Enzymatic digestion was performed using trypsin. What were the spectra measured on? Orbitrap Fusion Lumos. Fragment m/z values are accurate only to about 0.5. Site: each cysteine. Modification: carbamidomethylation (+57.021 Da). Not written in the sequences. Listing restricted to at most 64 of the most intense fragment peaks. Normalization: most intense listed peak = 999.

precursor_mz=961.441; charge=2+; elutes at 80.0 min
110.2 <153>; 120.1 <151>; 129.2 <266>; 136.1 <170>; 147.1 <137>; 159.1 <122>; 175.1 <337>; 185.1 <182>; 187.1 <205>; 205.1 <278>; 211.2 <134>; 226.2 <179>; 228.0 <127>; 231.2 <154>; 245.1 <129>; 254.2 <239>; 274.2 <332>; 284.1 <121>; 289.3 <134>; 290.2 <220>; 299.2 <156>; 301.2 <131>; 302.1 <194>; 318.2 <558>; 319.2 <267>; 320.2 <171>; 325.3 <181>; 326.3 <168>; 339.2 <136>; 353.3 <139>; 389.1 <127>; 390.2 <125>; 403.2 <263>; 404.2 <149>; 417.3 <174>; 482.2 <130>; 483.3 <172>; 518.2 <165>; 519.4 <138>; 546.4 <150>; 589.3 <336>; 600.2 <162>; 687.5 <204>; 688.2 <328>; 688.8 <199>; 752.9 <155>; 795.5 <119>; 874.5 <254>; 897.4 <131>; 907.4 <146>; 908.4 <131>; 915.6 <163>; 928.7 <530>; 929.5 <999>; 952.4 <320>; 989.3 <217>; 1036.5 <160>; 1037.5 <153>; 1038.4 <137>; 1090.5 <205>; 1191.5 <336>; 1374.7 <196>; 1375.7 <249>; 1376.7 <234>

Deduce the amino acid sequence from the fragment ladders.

Precursor neutral mass is 1920.867 Da (m/z 961.441, charge state 2+).

Take water plus a proton (19.018) as the start and read the y series from the C-terminus:
y1 175.1: +156.1 = R
y2 289.3: +114.2 = N
y4 589.3: +300.0 = tentatively H + Y, or N + W, order unknown
y5 688.2: +98.9 = V
y6 874.5: +186.3 = W
y7 989.3: +114.8 = D
y8 1090.5: +101.2 = T
y9 1191.5: +101.0 = T
Interval from the last y ion to the full peptide (MH+): 730.4 = residues left unassigned

b-ion series, N-terminus onward, starting at 1.007 (a proton):
b2 231.2: +230.2 = tentatively D + D, or E + T, or M + V, order unknown
b3 302.1: +70.9 = A
b4 389.1: +87.0 = S

Given the precursor mass, the b ion at 389.1 and the y ion at 1191.5 break bonds that are 342.3 apart: tentatively R + W, order unknown

Reading, N- to C-terminus: (230.2 Da)AS(342.3 Da)TTDWV(300.0 Da)NR (unresolved stretches are given as masses).

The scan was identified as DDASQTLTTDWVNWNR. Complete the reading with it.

DD weighs 230.054, for the gap of 230.2.
QTL weighs 342.190, for the gap of 342.3.
NW weighs 300.122, for the gap of 300.0.
The whole peptide comes to 1920.860 Da, against 1920.867 measured.

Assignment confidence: almost certain
Peak annotations: 159.1 [W immonium] | 175.1 [y1] | 231.2 [b2] | 274.2 [a3] | 284.1 [b3-H2O] | 289.3 [y2] | 302.1 [b3] | 389.1 [b4] | 589.3 [y4] | 600.2 [b6-H2O] | 688.2 [y5] | 874.5 [y6] | 952.4 [precursor-H2O²⁺] | 989.3 [y7] | 1090.5 [y8] | 1191.5 [y9]